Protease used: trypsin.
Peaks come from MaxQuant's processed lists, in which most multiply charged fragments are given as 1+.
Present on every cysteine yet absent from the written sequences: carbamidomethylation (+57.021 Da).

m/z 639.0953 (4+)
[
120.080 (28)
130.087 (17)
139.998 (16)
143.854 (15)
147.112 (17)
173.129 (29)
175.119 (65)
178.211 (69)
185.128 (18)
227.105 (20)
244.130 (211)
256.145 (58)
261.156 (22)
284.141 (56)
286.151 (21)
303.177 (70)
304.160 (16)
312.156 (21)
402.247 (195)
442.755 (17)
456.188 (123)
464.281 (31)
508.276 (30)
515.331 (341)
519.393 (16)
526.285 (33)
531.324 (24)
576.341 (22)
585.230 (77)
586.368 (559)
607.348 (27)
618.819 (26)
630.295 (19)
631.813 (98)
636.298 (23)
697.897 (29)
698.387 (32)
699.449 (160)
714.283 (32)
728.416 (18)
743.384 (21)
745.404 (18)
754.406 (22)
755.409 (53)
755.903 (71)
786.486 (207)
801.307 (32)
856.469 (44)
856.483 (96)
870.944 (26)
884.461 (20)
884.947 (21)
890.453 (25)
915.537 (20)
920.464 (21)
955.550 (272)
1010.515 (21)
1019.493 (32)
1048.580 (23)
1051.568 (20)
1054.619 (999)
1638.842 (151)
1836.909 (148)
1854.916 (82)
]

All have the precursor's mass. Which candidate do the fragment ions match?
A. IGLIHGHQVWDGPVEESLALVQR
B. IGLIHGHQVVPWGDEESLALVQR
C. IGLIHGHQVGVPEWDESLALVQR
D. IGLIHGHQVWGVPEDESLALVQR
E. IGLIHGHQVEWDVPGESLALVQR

Answer: B

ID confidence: 0.99
Marked peaks: {"1054.619": "b10", "586.368": "y5", "515.331": "y4", "955.550": "b9", "786.486": "y7", "402.247": "y3", "699.449": "y6", "1638.842": "b15", "1836.909": "b17-H2O", "456.188": "internal PWGD", "856.483": "b8", "1854.916": "b17", "585.230": "internal PWGDE", "303.177": "y2", "175.119": "y1", "256.145": "internal PW-CO", "284.141": "internal PW", "755.409": "b14²⁺", "697.897": "b13²⁺", "576.341": "b11²⁺", "286.151": "y2-NH3", "1010.515": "y18²⁺", "915.537": "y8", "884.461": "b16²⁺", "728.416": "b7", "185.128": "internal LA"}